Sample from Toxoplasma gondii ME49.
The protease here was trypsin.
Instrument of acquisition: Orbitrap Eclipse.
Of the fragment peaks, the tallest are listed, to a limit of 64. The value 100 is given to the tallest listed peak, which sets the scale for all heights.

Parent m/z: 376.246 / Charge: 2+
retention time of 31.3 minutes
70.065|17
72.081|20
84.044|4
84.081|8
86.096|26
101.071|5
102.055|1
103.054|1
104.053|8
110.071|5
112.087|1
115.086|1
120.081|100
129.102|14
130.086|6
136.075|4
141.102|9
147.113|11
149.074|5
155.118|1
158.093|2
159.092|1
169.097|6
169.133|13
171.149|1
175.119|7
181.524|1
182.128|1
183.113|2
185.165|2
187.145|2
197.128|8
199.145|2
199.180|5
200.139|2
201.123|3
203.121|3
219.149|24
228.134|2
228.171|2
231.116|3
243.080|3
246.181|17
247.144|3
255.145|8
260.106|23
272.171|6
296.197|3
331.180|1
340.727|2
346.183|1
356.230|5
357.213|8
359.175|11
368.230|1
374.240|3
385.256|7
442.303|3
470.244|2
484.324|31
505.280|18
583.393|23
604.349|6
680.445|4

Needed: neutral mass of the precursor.
Taking the proton mass 1.00728 off the m/z and then multiplying by 2 gives 750.477 Da.

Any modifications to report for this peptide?
No, none to report.

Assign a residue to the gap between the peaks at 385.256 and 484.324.
Taking the difference yields 99.068, in agreement with valine (V), residue mass 99.068.

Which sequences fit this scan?
#1 APVVLPR (0.99)

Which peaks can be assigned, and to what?
ion	m/z
y4	484.324
Imm-L/I	86.096
y5	583.393
Imm-V	72.081
Imm-P	70.065
a2	141.102
y2-NH3	255.145
y1	175.119
y3	385.256
b2	169.097
y2	272.171
y6	680.445
internal PVV	296.197
y6^2	340.727
y1-NH3	158.093
y3-NH3	368.230
Imm-R-NH3	112.087